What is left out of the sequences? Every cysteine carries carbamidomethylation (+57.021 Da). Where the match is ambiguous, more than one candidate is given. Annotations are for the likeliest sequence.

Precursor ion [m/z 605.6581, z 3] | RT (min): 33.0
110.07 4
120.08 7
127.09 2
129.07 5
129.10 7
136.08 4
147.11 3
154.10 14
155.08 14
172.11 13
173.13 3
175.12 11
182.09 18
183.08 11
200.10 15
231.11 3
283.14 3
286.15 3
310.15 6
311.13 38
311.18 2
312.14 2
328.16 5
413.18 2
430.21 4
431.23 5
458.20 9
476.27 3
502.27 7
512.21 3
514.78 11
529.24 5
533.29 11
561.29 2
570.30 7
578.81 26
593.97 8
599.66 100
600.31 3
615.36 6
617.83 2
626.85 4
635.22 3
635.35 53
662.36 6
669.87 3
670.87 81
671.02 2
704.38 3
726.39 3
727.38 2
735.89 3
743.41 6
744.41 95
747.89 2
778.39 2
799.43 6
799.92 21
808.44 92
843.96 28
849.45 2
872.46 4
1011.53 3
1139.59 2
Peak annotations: p-H2O(3+) = 599.66, y12(2+) = 744.41, y13(2+) = 808.44, y11(2+) = 670.87, y10(2+) = 635.35, b3-NH3 = 311.13, y14(2+) = 843.96, y9(2+) = 578.81, y13-NH3(2+) = 799.92, b2-H2O = 182.09, b2 = 200.10, a2 = 172.11, b2-NH3 = 183.08, y1 = 175.12, y8(2+) = 514.78, b4-NH3 = 458.20, y4 = 502.27, y9-NH3(2+) = 570.30, imm F = 120.08, y6 = 743.41, y5 = 615.36, y13-H2O(2+) = 799.43, b3-H2O = 310.15, y11-NH3(2+) = 662.36, y3 = 431.23, b3 = 328.16, b5-NH3 = 529.24, y7 = 872.46, y10-NH3(2+) = 626.85, y12-NH3(2+) = 735.89, y2-NH3 = 286.15, y6-NH3 = 726.39, y8-NH3 = 1011.53, b13-H2O(2+) = 747.89, y9-NH3 = 1139.59
Top candidate: QAQFALQREQLAQQR [0.99]
Mods: none; Matched intensity: 85%; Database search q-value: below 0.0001

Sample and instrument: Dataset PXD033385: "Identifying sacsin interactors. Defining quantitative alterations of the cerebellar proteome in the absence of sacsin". The study covers Homo sapiens and Mus musculus. Proteins were subjected to digestion with trypsin. Which fragmentation method? HCD.